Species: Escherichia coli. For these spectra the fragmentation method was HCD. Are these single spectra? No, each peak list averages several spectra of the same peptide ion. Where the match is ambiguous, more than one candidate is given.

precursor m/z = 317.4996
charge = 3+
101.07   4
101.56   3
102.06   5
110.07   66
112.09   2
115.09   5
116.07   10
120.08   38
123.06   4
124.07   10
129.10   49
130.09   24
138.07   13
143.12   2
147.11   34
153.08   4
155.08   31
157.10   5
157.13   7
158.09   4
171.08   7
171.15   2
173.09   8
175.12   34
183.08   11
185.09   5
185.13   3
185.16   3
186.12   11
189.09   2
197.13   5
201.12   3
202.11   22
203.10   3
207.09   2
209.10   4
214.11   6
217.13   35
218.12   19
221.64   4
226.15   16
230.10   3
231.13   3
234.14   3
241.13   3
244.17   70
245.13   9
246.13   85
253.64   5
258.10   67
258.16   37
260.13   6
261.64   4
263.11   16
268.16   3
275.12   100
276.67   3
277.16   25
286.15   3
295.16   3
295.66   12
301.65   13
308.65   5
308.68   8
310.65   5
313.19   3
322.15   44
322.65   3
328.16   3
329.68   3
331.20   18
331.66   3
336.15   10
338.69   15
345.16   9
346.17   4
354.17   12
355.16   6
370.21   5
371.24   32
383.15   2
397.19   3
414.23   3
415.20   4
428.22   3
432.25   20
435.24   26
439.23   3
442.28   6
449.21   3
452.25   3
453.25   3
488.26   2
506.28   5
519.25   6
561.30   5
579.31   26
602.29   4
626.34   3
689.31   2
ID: HHPFTSPK, probability 99%
Theoretical neutral mass: 949.4770 Da
Explained intensity: 44%
Bond coverage: 6 of 7
Source protein: Aspartate--tRNA ligase (aspS, P21889)
Location: 448-455
Order taken from the database: none
Labelled peaks: 110.07 imm(H), 120.08 imm(F), 129.10 y1-H2O, 130.09 y1-NH3, 138.07 b2²⁺, 147.11 y1, 157.10 y3-H2O²⁺, 226.15 y2-H2O, 244.17 y2, 260.13 b4²⁺, 275.12 b2, 301.65 b5-H2O²⁺, 310.65 b5²⁺, 313.19 y3-H2O, 328.16 internal-PFT-H2O, 329.68 y6-H2O²⁺, 331.20 y3, 336.15 internal-FTS, 338.69 y6²⁺, 345.16 b6-H2O²⁺, 346.17 internal-PFT, 354.17 b6²⁺, 414.23 y4-H2O, 432.25 y4, 519.25 b4, 561.30 y5-H2O, 579.31 y5, 602.29 b5-H2O, 689.31 b6-H2O